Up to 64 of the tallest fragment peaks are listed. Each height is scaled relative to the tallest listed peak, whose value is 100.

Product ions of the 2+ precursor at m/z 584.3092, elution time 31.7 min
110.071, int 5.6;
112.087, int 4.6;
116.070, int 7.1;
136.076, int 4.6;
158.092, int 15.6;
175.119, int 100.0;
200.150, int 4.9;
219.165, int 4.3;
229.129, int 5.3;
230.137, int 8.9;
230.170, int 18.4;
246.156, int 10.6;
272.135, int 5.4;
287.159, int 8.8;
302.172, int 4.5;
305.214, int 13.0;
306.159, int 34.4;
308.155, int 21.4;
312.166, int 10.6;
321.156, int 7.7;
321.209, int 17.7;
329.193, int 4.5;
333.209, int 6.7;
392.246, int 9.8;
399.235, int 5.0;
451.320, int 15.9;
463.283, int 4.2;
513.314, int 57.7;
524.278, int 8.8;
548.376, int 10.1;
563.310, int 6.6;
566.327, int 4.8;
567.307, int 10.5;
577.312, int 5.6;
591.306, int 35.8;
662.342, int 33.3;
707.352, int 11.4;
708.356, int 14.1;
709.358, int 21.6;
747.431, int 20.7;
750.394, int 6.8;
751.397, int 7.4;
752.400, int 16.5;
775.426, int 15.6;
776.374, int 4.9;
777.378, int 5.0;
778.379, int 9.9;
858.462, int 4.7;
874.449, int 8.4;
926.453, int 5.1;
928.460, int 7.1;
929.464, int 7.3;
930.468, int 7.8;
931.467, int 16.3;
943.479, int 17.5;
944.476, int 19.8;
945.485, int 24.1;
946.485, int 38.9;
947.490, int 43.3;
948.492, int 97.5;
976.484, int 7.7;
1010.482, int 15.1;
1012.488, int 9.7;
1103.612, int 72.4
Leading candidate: [TMTpro]-GNDAIM[Oxidation]AR (0.98)
Cleavages seen: 5 of 7 | From protein: Cytoplasmic aconitate hydratase (Aco1, P28271) | Location: 714-721 | Order not shown by the fragments: G1-D3
Annotated peaks:
imm(R-NH3): 112.09
y1-NH3: 158.09
y1: 175.12
y2-NH3: 229.13
y2: 246.16
tag ion: 305.21
y3-CH4SO: 329.19
y5-CH4SO: 513.31
a3: 563.31
y5: 577.31
b3: 591.31
b4: 662.34
a5: 747.43
b5: 775.43
b6-CH4SO: 858.46

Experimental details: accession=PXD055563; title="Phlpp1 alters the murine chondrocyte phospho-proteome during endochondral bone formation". Species of origin: Mus musculus. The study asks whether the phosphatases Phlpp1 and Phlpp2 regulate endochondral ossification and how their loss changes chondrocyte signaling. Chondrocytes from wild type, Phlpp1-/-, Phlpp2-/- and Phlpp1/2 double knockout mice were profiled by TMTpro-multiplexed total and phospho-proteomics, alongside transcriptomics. Experimental condition: material: chondrocytes; extract: total protein (unenriched); fraction: 04. Proteins were subjected to digestion with trypsin. Run on Orbitrap Fusion Lumos.